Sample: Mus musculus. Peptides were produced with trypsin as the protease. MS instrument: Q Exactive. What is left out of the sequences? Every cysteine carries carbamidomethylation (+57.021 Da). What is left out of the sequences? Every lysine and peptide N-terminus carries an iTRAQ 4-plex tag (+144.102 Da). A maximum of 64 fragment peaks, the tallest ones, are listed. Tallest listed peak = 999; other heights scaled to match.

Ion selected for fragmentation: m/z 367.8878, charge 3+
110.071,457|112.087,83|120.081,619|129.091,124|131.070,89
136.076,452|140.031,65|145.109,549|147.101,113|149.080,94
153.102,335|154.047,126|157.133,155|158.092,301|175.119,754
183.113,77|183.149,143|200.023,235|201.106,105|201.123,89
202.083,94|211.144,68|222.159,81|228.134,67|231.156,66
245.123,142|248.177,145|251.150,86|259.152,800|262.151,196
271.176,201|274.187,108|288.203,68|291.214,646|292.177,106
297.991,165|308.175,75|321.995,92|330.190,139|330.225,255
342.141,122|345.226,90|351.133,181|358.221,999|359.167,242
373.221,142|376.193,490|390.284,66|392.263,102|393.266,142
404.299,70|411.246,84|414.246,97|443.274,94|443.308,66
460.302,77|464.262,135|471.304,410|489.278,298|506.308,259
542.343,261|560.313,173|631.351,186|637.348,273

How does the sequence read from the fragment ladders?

For the precursor at m/z 367.8878 in charge state 3+, the neutral mass is 1100.642 Da.

The y ions, taken from the C-terminus, build up from water plus a proton (19.018):
y1 175.119: +156.101 = R
y2 262.151: +87.032 = S
y3 376.193: +114.042 = N
y4 489.278: +113.085 = L/I
y5 560.313: +71.035 = A
y6 631.351: +71.038 = A
Beyond the last y ion, up to the whole peptide (MH+): 470.30 = a gap that this step does not resolve

b ladder, read from the N-terminal end, beginning with a proton (1.007):
b1 259.152: +258.145 = N with the terminal +144.10
b2 358.221: +99.069 = V
b3 471.304: +113.083 = L/I
b4 542.343: +71.039 = A

NVIAALNSR matches; calculated mass 1100.642 Da. Telling L from I takes more than these masses.

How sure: 99%
Peak labels:
- y(1), 175.119
- y(2), 262.151
- y(3), 376.193
- y(4), 489.278
- y(5), 560.313
- y(6), 631.351
- b(1), 259.152
- b(2), 358.221
- b(3), 471.304
- b(4), 542.343
- y(1)-NH3, 158.092
- y(2)-NH3, 245.123
- y(3)-NH3, 359.167
- a(1), 231.156
- a(2), 330.225
- a(3), 443.308
- NS internal, 202.083
- LN internal, 228.134
- immonium R-NH3, 112.087
- tag ion, 145.109